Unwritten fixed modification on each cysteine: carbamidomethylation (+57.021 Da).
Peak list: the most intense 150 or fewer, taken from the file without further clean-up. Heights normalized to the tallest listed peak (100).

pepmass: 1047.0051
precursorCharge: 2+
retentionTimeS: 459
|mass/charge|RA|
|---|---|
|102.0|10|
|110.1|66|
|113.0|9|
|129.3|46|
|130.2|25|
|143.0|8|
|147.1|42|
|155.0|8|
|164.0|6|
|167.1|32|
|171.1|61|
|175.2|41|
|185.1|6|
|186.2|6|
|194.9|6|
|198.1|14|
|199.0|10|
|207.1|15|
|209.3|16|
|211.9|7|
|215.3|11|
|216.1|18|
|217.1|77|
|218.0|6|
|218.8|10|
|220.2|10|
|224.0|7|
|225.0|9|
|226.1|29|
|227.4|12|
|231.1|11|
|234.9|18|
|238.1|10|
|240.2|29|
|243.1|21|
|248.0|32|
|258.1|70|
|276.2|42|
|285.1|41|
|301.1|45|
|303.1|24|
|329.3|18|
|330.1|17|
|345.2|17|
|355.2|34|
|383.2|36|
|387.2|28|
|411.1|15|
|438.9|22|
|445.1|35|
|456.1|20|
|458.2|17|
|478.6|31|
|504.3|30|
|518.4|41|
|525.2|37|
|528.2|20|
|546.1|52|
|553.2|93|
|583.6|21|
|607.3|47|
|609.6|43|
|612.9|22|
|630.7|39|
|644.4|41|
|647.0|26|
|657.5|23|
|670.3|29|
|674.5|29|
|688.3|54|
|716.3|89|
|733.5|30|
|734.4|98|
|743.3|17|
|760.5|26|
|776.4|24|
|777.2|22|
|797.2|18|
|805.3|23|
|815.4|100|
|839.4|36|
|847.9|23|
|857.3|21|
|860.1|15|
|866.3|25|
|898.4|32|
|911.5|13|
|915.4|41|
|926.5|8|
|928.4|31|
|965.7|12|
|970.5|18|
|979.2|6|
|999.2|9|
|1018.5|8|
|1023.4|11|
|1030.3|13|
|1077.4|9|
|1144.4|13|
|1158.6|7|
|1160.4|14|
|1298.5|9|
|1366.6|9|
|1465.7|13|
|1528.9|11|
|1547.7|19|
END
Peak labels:
110.1	immonium H
147.1	y(1)
171.1	b(2)
276.2	y(2)
387.2	y(3)-H2O
518.4	y(4)
553.2	b(6)
583.6	y(10)²⁺
688.3	a(7)
716.3	b(7)
734.4	y(6)
815.4	b(8)
839.4	y(14)²⁺
911.5	y(16)²⁺ or b(9)-NH3
928.4	b(9)
1144.4	b(11)
Peptide call: AVTSGHYVLSESQSELEEK
Conf.: very strong, 99%
Modifications: none
Formula: C89H141N23O35
Error: -0.2 ppm
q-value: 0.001
Precursor neutral mass: 2091.996 Da

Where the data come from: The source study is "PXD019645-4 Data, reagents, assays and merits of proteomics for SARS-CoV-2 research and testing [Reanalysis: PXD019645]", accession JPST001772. Protein digestion was performed with trypsin. The mass spectrometer was Orbitrap Fusion Lumos. Fragment masses are of low resolution, good to about 0.5 m/z.